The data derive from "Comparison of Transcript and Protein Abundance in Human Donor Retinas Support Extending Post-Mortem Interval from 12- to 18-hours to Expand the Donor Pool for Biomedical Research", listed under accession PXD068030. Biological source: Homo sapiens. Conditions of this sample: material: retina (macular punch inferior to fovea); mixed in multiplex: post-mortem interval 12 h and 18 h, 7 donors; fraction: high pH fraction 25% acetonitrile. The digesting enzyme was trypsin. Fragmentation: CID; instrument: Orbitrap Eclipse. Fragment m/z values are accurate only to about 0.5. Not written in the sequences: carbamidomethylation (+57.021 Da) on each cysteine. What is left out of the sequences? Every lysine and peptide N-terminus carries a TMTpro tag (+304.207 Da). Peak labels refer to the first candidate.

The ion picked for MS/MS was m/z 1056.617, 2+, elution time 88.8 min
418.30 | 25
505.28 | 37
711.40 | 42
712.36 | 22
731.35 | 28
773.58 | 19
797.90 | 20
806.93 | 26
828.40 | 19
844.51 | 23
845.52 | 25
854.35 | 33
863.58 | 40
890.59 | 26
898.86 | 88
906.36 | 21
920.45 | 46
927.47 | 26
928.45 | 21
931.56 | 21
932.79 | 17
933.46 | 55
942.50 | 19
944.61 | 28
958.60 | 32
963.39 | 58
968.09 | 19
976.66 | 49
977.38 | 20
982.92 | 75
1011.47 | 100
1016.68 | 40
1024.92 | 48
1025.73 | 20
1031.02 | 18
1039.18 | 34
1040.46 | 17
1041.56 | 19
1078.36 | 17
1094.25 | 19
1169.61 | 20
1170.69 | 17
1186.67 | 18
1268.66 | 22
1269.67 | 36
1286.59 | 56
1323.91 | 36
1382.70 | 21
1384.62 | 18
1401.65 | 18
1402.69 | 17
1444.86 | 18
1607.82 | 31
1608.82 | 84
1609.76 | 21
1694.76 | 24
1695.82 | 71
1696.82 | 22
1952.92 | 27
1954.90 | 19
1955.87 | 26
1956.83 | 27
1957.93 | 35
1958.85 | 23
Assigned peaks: b1 (418.30); b2 (505.28); y6 (711.40); y6 isotope (712.36); b4 (731.35); b5 (844.51); y8 (927.47); y9 (1040.46); y10 (1169.61); y10 isotope (1170.69); y11 (1268.66); b10 (1401.65); b10 isotope (1402.69); y14 (1607.82); y15 (1694.76)
Candidate: LSPEIVELSEPLQVVR
Match confidence: high, 90%
Runners-up: n/a
Modified residues: only the fixed ones
Share of listed intensity explained: 18%
Protein's organism: Homo sapiens
Observed mass: 2111.219 Da